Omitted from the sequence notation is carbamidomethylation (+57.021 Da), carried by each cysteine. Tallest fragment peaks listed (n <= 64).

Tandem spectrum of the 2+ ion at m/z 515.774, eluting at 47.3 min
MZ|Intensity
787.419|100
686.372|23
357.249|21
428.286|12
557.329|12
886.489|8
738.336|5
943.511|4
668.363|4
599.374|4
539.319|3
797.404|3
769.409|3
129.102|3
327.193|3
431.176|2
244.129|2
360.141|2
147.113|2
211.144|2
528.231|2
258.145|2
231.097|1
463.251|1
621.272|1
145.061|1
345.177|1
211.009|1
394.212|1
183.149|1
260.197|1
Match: SGVTEEAPLK - high
Molecular formula: C44H75N11O17
Explained intensity: 92%
Backbone bonds with an ion: 9 of 9
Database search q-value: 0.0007
Protein match: Alpha-1-antitrypsin (SERPINA1, P01009)
Protein positions: 343-352
Species: Homo sapiens
Neutral mass: 1029.533 Da
Cleavage: one end was not made by the enzyme
Order taken from the database: none
Explained peaks:
* 147.11 = y1
* 260.20 = y2
* 357.25 = y3
* 428.29 = y4
* 557.33 = y5
* 686.37 = y6
* 787.42 = y7
* 394.21 = y7++
* 886.49 = y8
* 943.51 = y9
* 145.06 = b2
* 244.13 = b3
* 345.18 = b4
* 129.10 = y1-H2O
* 539.32 = y5-H2O
* 668.36 = y6-H2O
* 769.41 = y7-H2O
* 463.25 = y9-H2O++
* 183.15 = int(PL-CO)
* 211.14 = int(PL)
* 231.10 = int(TE)
* 258.15 = int(GVT)
* 360.14 = int(TEE)
* 431.18 = int(TEEA)

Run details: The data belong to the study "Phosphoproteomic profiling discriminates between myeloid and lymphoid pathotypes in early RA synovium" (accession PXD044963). The sample under study is from Homo sapiens. Recorded for this sample: material: synovial tissue biopsy; clinical group: rheumatoid arthritis, myeloid pathotype; treatment: none (treatment-naive); extract: total proteome. Proteins were subjected to digestion with trypsin. The experiment used Q Exactive as its mass spectrometer.